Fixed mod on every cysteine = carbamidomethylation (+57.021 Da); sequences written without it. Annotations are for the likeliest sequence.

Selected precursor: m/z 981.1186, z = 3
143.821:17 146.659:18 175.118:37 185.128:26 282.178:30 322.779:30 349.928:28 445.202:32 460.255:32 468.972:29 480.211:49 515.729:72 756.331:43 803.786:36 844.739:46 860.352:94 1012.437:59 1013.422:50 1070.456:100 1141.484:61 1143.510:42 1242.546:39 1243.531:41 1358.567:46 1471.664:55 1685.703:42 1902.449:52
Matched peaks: no ion series assigned
Candidate: no reliable match
Observed mass: 2940.334 Da

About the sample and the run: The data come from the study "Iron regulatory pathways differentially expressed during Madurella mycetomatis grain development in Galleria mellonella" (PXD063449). The sample was obtained from Madurella mycetomatis. The sample: strain: MM55; material: mycelia; treatment: iron limitation; time: 7 days; medium: iron-deplete yeast nitrogen base with glucose and glutamine, pH 6.5; extract: SDS lysate, FASP tryptic digest. The proteins were cleaved with trypsin. Note that the data were acquired on Q Exactive with HCD fragmentation.